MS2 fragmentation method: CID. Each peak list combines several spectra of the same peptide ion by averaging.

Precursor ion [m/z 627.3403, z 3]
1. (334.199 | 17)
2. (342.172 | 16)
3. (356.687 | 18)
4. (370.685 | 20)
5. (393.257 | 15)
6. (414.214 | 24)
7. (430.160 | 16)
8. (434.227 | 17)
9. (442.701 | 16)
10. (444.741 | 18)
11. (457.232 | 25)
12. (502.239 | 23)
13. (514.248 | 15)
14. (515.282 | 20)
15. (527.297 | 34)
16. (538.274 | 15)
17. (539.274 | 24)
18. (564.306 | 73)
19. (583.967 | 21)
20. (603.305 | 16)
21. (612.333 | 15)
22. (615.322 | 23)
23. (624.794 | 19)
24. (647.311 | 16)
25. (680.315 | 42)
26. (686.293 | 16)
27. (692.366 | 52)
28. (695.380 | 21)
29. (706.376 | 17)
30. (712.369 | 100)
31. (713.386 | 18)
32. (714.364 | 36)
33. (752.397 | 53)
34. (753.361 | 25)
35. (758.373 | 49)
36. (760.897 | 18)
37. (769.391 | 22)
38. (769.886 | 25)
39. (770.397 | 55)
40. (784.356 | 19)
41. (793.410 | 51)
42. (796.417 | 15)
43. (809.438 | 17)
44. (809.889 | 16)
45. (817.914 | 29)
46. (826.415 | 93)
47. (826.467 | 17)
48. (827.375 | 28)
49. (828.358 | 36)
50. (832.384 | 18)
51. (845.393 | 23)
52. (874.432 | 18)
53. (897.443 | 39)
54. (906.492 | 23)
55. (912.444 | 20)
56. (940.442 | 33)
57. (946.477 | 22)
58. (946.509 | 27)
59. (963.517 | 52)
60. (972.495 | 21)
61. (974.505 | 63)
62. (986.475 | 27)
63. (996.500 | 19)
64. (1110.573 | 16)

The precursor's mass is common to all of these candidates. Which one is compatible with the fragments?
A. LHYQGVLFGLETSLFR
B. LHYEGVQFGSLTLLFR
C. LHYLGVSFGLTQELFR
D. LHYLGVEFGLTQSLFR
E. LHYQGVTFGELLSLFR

C, i.e. LHYLGVSFGLTQELFR. b and y ions matched in the spectrum: 2 for A, 4 for B, 10 for C, 2 for D and 3 for E.

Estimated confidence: 99%
Fragment annotation:
b3: 414.21
y7-H2O++: 444.74
b4: 527.30
y4: 564.31
y5: 692.37
b13-H2O++: 714.36
b7-H2O: 752.40
b7: 770.40
y6: 793.41
y7: 906.49
y8-NH3: 946.51
y8: 963.52
b9: 974.51
y9: 1110.57